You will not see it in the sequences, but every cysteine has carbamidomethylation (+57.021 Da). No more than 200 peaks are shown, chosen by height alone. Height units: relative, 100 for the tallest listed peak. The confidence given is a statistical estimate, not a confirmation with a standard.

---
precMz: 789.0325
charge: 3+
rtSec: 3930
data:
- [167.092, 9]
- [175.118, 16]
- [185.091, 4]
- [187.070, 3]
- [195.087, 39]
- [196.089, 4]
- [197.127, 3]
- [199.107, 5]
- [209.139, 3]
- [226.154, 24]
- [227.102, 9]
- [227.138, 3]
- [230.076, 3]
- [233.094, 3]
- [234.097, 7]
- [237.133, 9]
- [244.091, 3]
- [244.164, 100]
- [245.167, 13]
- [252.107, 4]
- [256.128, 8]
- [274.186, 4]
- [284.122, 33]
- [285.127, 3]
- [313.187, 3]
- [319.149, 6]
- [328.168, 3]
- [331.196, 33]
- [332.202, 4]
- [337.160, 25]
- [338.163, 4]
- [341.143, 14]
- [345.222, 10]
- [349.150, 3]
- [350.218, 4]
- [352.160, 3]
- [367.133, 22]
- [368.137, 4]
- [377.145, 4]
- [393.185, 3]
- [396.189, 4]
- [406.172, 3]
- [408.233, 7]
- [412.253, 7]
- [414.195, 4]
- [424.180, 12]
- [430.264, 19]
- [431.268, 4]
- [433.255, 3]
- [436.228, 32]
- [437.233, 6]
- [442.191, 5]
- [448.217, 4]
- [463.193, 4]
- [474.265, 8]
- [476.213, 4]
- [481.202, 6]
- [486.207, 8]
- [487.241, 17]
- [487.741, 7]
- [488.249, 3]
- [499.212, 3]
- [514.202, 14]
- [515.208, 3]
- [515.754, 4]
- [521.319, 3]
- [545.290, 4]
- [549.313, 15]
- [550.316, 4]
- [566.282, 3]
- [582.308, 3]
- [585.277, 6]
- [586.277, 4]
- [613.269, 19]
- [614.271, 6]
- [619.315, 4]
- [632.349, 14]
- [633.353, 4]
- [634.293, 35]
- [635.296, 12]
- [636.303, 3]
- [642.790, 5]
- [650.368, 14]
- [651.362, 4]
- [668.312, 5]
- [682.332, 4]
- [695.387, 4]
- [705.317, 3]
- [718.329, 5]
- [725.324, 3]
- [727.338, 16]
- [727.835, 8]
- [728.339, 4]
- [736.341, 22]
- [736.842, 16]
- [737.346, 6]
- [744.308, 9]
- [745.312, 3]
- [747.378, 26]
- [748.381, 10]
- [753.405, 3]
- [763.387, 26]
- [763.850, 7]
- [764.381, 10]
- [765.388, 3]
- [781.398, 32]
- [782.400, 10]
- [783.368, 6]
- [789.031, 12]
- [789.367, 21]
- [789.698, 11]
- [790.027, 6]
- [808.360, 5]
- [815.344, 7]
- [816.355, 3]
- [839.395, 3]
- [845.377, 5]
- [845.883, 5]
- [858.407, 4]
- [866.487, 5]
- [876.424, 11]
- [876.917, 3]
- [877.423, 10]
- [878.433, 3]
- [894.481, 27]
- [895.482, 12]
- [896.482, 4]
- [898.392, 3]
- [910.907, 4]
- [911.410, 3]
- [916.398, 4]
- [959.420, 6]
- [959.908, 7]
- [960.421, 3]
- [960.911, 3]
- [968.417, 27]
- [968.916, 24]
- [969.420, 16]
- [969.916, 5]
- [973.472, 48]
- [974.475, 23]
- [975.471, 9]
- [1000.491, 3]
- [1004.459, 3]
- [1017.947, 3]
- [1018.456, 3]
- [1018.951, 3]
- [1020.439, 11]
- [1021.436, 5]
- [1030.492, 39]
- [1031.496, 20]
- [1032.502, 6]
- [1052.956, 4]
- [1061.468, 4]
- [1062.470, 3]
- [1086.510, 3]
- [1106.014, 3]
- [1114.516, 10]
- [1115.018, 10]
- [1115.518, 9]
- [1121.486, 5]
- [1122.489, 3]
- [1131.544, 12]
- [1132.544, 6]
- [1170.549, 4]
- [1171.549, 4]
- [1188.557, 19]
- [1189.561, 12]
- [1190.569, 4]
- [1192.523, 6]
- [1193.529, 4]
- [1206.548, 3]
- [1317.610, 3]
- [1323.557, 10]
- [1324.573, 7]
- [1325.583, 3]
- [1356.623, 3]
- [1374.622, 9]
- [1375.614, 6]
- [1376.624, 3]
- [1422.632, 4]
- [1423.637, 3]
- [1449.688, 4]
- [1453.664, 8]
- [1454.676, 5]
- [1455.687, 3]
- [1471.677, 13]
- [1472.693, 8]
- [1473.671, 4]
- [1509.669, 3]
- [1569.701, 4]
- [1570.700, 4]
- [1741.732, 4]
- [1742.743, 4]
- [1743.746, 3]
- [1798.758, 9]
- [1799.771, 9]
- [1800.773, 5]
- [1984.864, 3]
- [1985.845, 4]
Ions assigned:
y2 244.164
b2 195.087
y3 331.196
b17^2 968.417
y2-H2O 226.154
b17^2 iso1 968.916
b4 367.133
p^3 iso1 789.367
y4 430.264
b6 613.269
b17^2 iso2 969.420
b5 514.202
y2 iso1 245.167
p^3 789.031
p^3 iso2 789.698
y20^2 1114.516
y20^2 iso1 1115.018
a2 167.092
y20^2 iso2 1115.518
b7 744.308
a5 486.207
b14^2 763.850
b8 815.344
y4-H2O 412.253
b17-NH3^2 959.908
b3-H2O 234.097
b17-H2O^2 959.420
a6 585.277
b6 iso1 614.271
p^3 iso3 790.027
b17^2 iso3 969.916
y11-NH3^2 668.312
b15^2 845.377
b15^2 iso1 845.883
b12^2 642.790
b9 916.398
y3 iso1 332.202
y4 iso1 431.268
y5 545.290
b19-NH3^2 1052.956
b16^2 910.907
b19^2 1061.468
b4 iso1 368.137
a6 iso1 586.277
b2 iso1 196.089
b3 252.107
y10^2 619.315
y12 1449.688
int(GGDF) 377.145
y7 839.395
b18^2 1017.947
b18^2 iso1 1018.456
b18^2 iso2 1018.951
b16^2 iso1 911.410
y2-NH3 227.138
b14-NH3 1509.669
y3-H2O 313.187
int(GGD) 230.076
b5 iso1 515.208
b7 iso1 745.312
First choice: HGGDFVMATPDRIEYMDVSPK - almost certain, 99%
Modified residues: none | Molecular formula: C103H157N27O33S2 | Monoisotopic mass: 2364.0879 Da | Matched intensity: 35% | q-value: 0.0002 | Protein match: DNA-directed RNA polymerase subunit beta (rpoB, A0A0K2GAJ6) | Residues: 645-665 | Protein's organism: Nitrospira moscoviensis | Neutral mass: 2364.076 Da
Looks chimeric with: AQHVITMIPGEGTGPEICEAVR (3+), giving y1 175.118, y2 274.186, b3 337.160, y3 345.222, b4 436.228, y4 474.265, b5 549.313, y5 634.293, y6 747.378, b7 781.398, y7 876.424, b8 894.481, y8 973.472, y9 1030.492, y10 1131.544, y11 1188.557, y12 1317.610, y13 1374.622, y14 1471.677

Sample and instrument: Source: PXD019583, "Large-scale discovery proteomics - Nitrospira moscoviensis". In terms of species, the sample is from Nitrospira moscoviensis. Experimental condition: run type: fraction series; strain: M-1; genome: NZ_CP011801.1; material: cells; medium: NOB mineral salts medium with nitrite; setting: membrane bioreactor, steady state; extract: soluble protein fraction, high pH reversed-phase fractionated; fraction: high pH fraction 5. Enzyme: trypsin. Data acquired on Q Exactive.